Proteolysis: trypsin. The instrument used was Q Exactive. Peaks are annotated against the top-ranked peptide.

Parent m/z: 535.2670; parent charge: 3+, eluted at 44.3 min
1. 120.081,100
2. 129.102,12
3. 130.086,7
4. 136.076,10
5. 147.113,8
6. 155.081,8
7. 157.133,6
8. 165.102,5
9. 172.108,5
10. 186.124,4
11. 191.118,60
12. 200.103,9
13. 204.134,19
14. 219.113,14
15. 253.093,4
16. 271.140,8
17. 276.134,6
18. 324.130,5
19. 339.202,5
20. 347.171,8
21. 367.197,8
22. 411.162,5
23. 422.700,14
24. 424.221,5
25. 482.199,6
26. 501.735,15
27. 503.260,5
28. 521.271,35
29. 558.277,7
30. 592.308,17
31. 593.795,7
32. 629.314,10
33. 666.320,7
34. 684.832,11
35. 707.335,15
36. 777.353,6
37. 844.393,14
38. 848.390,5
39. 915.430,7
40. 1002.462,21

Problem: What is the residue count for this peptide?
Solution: 16 amino acid residues.

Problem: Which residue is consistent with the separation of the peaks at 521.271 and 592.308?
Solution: Gap of 71.037 observed, consistent with residue mass 71.037 for alanine (A).

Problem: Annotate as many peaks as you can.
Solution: 120.081 Imm-F | 129.102 y1-18 | 130.086 y1-17 | 136.076 Imm-Y | 147.113 y1 | 155.081 int. PG | 172.108 int. QA-28 | 186.124 y2-18 | 191.118 a2 | 200.103 int. QA | 204.134 y2 | 219.113 b2 | 253.093 int. HD | 271.140 int. QAA | 276.134 int. FQ | 324.130 int. AHD | 347.171 b3 | 367.197 y3 | 411.162 int. SAHD | 422.700 y8^2+ | 424.221 y4 | 501.735 y10^2+ | 521.271 y5 | 558.277 y11^2+ | 592.308 y6 | 593.795 y12^2+ | 629.314 y13^2+ | 684.832 y14-17^2+ | 707.335 y7 | 844.393 y8 | 915.430 y9 | 1002.462 y10

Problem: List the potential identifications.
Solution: AFQAAISAHDAPGYGK, 99%

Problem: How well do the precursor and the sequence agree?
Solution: Error in ppm: +0.1 (calculated m/z 535.2670).

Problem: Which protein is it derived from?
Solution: Nipsnap homolog 3A (NIPSNAP3B, A0A8P4KEW4), residues 171 to 186.

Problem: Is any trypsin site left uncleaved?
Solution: Missed cleavages: none.